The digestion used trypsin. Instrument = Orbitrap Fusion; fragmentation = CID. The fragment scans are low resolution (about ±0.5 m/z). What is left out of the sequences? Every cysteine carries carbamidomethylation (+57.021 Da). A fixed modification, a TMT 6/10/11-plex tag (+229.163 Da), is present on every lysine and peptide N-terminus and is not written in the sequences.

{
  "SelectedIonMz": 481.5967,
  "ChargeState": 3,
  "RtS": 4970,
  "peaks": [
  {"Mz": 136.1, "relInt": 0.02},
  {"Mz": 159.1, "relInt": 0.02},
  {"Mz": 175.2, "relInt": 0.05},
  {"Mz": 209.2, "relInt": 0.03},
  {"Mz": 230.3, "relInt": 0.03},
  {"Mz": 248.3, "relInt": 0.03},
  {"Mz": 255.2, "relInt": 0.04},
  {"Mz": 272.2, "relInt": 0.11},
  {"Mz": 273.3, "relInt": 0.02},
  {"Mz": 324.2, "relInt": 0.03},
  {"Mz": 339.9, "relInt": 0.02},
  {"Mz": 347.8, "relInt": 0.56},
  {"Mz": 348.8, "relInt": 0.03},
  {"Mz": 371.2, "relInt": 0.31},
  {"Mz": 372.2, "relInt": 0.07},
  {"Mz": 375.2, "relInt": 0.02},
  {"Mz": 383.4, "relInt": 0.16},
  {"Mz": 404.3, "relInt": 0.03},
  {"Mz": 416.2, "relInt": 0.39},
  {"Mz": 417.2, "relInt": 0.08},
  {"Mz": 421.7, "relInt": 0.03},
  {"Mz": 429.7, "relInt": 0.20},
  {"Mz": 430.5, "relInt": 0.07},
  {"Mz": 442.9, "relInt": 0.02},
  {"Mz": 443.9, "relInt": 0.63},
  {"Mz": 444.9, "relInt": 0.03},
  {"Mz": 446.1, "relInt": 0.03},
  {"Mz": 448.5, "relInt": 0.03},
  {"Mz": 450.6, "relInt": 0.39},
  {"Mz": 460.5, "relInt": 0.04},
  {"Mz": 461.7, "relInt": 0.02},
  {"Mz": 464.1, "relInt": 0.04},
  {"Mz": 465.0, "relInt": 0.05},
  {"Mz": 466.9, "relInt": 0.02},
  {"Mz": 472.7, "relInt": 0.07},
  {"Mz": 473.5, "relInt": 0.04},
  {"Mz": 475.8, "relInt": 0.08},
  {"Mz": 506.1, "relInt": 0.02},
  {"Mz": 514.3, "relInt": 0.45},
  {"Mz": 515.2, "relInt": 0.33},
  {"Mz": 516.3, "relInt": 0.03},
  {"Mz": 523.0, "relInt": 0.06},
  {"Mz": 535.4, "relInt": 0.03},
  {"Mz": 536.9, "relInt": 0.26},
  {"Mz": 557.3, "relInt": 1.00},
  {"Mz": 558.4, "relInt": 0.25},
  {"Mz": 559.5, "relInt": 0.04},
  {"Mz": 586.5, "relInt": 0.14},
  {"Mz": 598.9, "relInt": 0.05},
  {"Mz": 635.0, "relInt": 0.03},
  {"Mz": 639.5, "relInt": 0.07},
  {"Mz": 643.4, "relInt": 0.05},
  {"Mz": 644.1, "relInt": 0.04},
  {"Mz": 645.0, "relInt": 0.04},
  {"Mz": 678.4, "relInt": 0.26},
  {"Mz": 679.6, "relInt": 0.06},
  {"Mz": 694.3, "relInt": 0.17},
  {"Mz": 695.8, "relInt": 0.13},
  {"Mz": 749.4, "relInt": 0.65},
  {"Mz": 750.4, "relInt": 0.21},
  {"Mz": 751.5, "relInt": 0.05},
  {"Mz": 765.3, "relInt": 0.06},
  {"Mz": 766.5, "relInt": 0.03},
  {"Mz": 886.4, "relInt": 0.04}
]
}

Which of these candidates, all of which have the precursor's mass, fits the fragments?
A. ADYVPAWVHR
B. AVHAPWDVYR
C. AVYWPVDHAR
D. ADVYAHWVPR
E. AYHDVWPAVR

Which one? D, ADVYAHWVPR.

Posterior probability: 0.99
Labelled peaks: 557.3 -> y4; 749.4 -> b5; 443.9 -> b6^2; 347.8 -> y5^2; 514.3 -> y8^2; 416.2 -> b2; 371.2 -> y3; 536.9 -> b7^2; 678.4 -> b4; 558.4 -> y4 M+1; 750.4 -> b5 M+1; 694.3 -> y5; 383.4 -> y6^2; 586.5 -> b8^2; 272.2 -> y2; 417.2 -> b2 M+1; 372.2 -> y3 M+1; 765.3 -> y6; 175.2 -> y1; 886.4 -> b6; 635.0 -> b9^2; 766.5 -> y6 M+1; 159.1 -> W immonium; 136.1 -> Y immonium